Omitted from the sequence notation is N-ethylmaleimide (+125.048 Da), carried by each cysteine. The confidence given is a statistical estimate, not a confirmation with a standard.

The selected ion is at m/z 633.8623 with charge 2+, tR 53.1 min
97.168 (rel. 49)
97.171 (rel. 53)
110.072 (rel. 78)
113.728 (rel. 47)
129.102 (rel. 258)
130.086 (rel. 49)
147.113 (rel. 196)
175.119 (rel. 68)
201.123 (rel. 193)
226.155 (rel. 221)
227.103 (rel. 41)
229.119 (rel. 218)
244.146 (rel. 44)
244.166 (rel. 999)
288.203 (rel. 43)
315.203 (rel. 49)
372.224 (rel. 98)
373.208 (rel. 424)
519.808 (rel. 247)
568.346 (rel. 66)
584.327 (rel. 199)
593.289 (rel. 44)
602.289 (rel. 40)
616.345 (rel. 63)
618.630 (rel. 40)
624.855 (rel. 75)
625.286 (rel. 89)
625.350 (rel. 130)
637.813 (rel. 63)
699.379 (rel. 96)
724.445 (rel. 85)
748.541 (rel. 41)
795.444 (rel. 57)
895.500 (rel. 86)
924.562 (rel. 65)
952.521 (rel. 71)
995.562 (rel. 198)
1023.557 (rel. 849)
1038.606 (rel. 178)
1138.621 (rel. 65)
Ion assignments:
* 244.166 = y2
* 1023.557 = b10
* 129.102 = y1-18
* 519.808 = y10(2+)
* 226.155 = y2-18
* 229.119 = b2
* 584.327 = y11(2+)
* 995.562 = a10
* 147.113 = y1
* 201.123 = a2
* 1038.606 = y10
* 625.350 = p-17(2+)
* 372.224 = y4
* 699.379 = b6
* 895.500 = b8
* 724.445 = y7
* 624.855 = p-18(2+)
* 952.521 = b9
* 568.346 = y6
* 924.562 = y9
* 130.086 = y1-17
* 315.203 = y3
Possible identities:
* VENSIRPVGAPK (confident)
Elemental formula: C55H95N17O17
Monoisotopic mass: 1265.7092 Da
Explained intensity: 77%
From protein: Anillin (scra, Q9V4P1)
Organism: Drosophila melanogaster
Order not fixed by the main ion series: S4-I5, P7-V8

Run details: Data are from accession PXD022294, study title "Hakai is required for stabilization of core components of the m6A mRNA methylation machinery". The sample originates from Drosophila melanogaster. Conditions of this sample: strain: S2R+; material: cells; genotype: control knockdown (lacZ dsRNA). Peptides were generated by digestion with trypsin. Data were collected with HCD fragmentation on Q Exactive Plus.